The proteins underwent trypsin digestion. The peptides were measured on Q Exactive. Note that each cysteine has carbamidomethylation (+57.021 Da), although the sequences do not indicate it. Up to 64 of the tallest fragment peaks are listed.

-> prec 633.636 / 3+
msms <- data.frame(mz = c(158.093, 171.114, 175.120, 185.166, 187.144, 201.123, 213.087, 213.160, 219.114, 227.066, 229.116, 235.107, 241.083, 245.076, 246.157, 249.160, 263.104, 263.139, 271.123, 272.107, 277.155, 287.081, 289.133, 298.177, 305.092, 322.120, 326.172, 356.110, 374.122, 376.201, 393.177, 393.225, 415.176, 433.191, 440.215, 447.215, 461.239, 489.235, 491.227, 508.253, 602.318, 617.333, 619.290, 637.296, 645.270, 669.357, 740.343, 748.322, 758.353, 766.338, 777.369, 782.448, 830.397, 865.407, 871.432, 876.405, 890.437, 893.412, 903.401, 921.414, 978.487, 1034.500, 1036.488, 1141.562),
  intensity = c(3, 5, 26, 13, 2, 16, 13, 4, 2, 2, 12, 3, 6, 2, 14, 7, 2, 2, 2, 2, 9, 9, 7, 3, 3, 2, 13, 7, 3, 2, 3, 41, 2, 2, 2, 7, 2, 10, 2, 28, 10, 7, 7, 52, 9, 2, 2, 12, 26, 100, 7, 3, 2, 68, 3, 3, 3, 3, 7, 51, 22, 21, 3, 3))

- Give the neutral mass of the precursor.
  1897.886 Da [(m/z − 1.00728) × 3].

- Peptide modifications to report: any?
  No, there is none to report.

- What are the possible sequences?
  GSCKPDLYLVEEDFAR
Confidence in the match: firm
Not ruled out: none in contention

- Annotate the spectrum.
  y6 766.338 | y7 865.407 | y5 637.296 | b8 921.414 | y3 393.225 | y4 508.253 | b7 758.353 | y1 175.120 | y8 978.487 | b9 1034.500 | y2 246.157 | int. LV-CO 185.166 | int. PDL 326.172 | int. PD 213.087 | y6-H2O 748.322 | int. PDLY 489.235 | int. PDLYL 602.318 | int. LY 277.155 | b6 645.270 | b3-H2O 287.081 | int. CK 289.133 | int. EED-H2O 356.110 | y5-H2O 619.290 | int. LY-CO 249.160 | b8-H2O 903.401 | int. LV 213.160 | b3 305.092 | y9 1141.562 | int. EED 374.122 | int. DF-CO 235.107 | y1-NH3 158.093 | b7-H2O 740.343 | int. ED 245.076 | y4-NH3 491.227 | int. DF 263.104 | y3-NH3 376.201 | b4 433.191 | b4-H2O 415.176 | int. FA 219.114 | int. ED-H2O 227.066

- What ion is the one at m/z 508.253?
  That peak, m/z 508.253, is y4: the last 4 residues (DFAR), charge 1+.